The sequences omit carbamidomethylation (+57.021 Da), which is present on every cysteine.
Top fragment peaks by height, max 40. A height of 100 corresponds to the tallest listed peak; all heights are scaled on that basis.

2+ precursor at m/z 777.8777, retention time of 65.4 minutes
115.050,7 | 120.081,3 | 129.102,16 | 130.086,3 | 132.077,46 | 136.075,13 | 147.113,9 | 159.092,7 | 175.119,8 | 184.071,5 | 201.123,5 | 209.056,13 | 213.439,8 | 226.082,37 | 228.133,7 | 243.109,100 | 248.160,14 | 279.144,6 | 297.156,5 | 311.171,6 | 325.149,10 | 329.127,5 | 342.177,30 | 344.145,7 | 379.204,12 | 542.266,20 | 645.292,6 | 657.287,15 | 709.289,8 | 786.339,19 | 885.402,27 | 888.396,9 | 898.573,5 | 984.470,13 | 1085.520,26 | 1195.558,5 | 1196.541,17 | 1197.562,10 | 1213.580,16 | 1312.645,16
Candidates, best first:
1. NQVQTVVEDYMTK - high
Chemical formula: C66H107N17O24S; Error: +0.8 ppm; Explained intensity: 74%; Neutral mass: 1553.741 Da
Fragment matches: b_2 at 243.109, b_2-NH3 at 226.082, b_3 at 342.177, y_7 at 885.402, y_9 at 1085.520, y_4 at 542.266, y_6 at 786.339, y_10-NH3 at 1196.541, y_11 at 1312.645, y_1-H2O at 129.102, y_10 at 1213.580, y_5 at 657.287, y_2 at 248.160, imm. Y at 136.075, y_8 at 984.470, y_3 at 379.204, b_3-NH3 at 325.149, y_1 at 147.113, VED internal at 344.145, QV internal at 228.133, y_10-H2O at 1195.558, TV internal at 201.123, y_1-NH3 at 130.086

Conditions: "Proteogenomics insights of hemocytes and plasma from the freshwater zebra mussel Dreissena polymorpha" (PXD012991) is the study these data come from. Sample from Dreissena polymorpha. Digestion of the proteins employed trypsin. Measured on Q Exactive.